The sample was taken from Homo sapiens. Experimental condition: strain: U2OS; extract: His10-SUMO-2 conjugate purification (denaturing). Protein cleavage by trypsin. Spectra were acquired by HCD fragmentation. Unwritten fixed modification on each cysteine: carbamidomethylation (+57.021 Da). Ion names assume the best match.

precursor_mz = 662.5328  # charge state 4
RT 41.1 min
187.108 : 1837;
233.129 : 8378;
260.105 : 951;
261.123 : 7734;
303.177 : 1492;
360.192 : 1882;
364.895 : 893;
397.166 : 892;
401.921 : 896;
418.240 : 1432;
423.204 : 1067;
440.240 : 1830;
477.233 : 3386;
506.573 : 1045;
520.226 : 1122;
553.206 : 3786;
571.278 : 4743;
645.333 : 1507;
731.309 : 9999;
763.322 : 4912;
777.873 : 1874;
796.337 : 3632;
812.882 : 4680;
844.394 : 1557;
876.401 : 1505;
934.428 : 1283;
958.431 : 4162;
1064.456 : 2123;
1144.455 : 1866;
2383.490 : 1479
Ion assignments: 303.177 (y2), 440.240 (y3), 571.278 (y4), 731.309 (y5), 844.394 (y6), 958.431 (y7), 876.401 (y15++), 1064.456 (y18++), 1144.455 (y19++), 763.322 (y19+++), 796.337 (y20+++), 261.123 (b2), 360.192 (b3), 520.226 (b4), 423.204 (y3-NH3), 233.129 (a2), 260.105 (internal-VC), 397.166 (internal-MHQ)
Ranking:
  PYVCSECGRGFSN(+0.98)SSNLCMHQR, probability 0.55
  PYVCSECGRGFSNSSN(+0.98)LCMHQR, probability 0.15
  PYVCSECGRGFSNSSNLCMHQR picked at isotope +1, probability 0.15
From protein: Zinc finger protein 664 (ZNF664, Q8N3J9); Taxon: Homo sapiens